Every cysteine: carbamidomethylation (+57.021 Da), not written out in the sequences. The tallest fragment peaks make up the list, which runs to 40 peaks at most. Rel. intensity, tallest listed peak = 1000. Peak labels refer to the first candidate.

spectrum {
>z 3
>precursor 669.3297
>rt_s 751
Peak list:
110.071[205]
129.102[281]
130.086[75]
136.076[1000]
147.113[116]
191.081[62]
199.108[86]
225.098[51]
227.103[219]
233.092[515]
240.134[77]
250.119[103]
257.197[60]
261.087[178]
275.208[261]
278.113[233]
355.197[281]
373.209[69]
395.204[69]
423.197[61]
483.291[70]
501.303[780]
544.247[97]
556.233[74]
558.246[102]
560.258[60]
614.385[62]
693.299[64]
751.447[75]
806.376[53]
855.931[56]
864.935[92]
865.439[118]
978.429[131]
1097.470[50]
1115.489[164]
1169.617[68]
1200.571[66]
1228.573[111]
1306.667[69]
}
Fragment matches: imm. H 110.07, y1-H2O 129.10, y1-NH3 130.09, imm. Y 136.08, y1 147.11, internal-PT 199.11, internal-SH 225.10, internal-PE 227.10, a2 250.12, y2-H2O 257.20, b2-NH3 261.09, y2 275.21, b2 278.11, internal-PEK 355.20, internal-PTSH 423.20, y4-H2O 483.29, y4 501.30, internal-PTSHH 560.26, y5 614.39, y6 751.45, y15-H2O(2+) 855.93, y15(2+) 864.94, y15(2+) iso1 865.44, y10 1169.62, y11 1306.67
Sequence: YNPTSHHTTTDHIPEKK [high]
Formula: C87H132N26O29
Calculated monoisotopic mass: 2004.9654 Da
Precursor error: +1.0 ppm
Intensity explained: 73%
Bonds covered: 8 of 16
Residues the ladder does not order: Y1-N2, P3-H6, T8-D11, P14-E15

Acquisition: These are HCD spectra. The sample consists of synthetic peptides.